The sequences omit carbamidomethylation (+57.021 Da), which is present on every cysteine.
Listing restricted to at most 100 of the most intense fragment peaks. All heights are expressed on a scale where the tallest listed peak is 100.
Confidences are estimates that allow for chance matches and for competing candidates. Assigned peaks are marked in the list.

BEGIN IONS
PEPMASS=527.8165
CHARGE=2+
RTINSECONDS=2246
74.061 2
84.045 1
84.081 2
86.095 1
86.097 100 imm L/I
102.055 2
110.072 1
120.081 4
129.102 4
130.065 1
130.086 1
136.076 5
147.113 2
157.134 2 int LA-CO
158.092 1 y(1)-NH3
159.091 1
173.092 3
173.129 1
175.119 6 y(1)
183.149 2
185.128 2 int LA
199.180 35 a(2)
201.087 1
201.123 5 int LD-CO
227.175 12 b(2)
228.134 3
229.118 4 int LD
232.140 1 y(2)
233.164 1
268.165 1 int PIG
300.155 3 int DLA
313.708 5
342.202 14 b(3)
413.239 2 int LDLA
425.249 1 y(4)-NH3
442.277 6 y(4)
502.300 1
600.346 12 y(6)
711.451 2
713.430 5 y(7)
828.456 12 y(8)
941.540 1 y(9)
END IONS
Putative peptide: ILDLASPIGR [0.99]
Modified residues: none
Molecular formula: C47H83N13O14
Theoretical neutral mass: 1053.6182 Da
Intensity explained: 83%
Cleavages seen: 7 of 9
Measured neutral mass: 1053.618 Da

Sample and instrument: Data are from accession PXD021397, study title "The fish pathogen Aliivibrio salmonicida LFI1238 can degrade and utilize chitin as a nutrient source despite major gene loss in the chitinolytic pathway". Organism: Aliivibrio salmonicida LFI1238. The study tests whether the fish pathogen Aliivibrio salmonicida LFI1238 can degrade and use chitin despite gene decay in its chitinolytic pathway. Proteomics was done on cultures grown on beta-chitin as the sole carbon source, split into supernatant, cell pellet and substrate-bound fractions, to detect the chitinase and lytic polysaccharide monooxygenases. Sample details: strain: LFI1238; medium: minimal medium with 1% beta-chitin as sole carbon source; time: mid-exponential phase. Digestion of the proteins employed trypsin. How were the spectra acquired? On Q Exactive, using HCD.